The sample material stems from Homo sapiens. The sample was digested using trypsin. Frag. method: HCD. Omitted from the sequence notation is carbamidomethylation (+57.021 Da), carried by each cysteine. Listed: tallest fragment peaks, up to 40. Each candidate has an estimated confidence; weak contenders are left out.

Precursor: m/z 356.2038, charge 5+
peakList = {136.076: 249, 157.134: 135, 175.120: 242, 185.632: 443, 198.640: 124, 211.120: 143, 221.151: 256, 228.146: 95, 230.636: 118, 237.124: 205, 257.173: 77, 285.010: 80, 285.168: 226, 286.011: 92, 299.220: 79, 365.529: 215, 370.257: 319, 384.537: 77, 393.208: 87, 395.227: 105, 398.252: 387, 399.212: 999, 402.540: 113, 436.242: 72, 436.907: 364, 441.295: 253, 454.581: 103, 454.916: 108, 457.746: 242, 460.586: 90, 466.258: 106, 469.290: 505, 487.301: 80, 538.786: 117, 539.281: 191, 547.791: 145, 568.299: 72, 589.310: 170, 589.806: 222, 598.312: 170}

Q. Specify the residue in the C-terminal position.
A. Arginine, symbol R.

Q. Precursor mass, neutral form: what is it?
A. 1775.983 Da, the result of (m/z minus 1.00728) times 5.

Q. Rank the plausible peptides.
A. ARGLALTYSLRDRER
Certainty: 0.99

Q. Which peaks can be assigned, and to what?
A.
mz,ion
136.076,Y immonium
175.120,y_1
211.120,b_2-17
228.146,b_2
230.636,y_3^2+
257.173,a_3
285.168,b_3
365.529,y_8^3+
370.257,a_4
398.252,b_4
399.212,y_9^3+
436.907,y_10^3+
441.295,a_5
457.746,y_7-17^2+
460.586,y_11^3+
466.258,y_7^2+
469.290,b_5
538.786,y_8-18^2+
539.281,y_8-17^2+
547.791,y_8^2+
589.310,y_9-18^2+
589.806,y_9-17^2+
598.312,y_9^2+

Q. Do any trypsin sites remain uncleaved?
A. Yes: after R2, R11 and R13 (3 in all).